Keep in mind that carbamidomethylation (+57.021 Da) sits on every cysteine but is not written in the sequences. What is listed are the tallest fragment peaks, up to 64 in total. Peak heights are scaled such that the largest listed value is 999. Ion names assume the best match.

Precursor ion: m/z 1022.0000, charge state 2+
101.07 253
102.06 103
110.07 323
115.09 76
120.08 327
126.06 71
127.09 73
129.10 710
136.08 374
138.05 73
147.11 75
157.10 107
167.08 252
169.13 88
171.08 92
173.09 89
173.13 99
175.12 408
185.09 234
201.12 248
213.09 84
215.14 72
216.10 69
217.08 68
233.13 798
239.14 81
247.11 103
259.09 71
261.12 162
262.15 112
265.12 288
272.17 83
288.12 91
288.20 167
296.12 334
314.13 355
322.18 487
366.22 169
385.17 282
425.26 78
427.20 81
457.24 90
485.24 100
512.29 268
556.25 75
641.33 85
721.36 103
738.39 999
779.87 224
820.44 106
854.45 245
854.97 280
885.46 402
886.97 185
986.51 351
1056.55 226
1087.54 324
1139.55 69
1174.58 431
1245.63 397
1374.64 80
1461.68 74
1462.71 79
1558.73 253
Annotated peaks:
* 175.12 = y1
* 288.20 = y2
* 425.26 = y3
* 512.29 = y4
* 641.33 = y5
* 738.39 = y6
* 885.46 = y7
* 986.51 = y8
* 1087.54 = y9
* 1174.58 = y10
* 1245.63 = y11
* 1374.64 = y12
* 1461.68 = y13
* 1558.73 = y14
* 779.87 = y14++
* 322.18 = b3
* 485.24 = b4
* 721.36 = y6-NH3
* 457.24 = a4
* 157.10 = PS-CO internal
* 167.08 = PS-H2O internal
* 185.09 = PS internal
* 217.08 = SE internal
* 233.13 = PY-CO internal
* 261.12 = PY internal
* 288.12 = SEA internal
* 296.12 = PSE-H2O internal
* 314.13 = PSE internal
* 385.17 = PSEA internal
* 101.07 = imm. Q
* 102.06 = imm. E
* 110.07 = imm. H
* 120.08 = imm. F
* 136.08 = imm. Y
Peptide: (pyro)-QLPYPSEASTTFPESHLR [99%]
Theoretical neutral mass: 2041.9745 Da; Precursor error: +5.3 ppm; Intensity explained: 69%; Cleavages seen: 15 of 17; Organism: Homo sapiens; Neutral mass: 2041.985 Da; Stretches of unproven order: Q1-P3

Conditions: Sample organism: Homo sapiens. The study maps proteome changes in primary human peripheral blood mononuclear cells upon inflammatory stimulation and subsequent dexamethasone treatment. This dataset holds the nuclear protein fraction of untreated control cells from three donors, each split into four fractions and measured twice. The sample: material: peripheral blood mononuclear cells; treatment: untreated control; extract: nuclear proteins; method: Q Exactive LC-MS/MS. Proteins were subjected to digestion with trypsin. Fragmentation by HCD.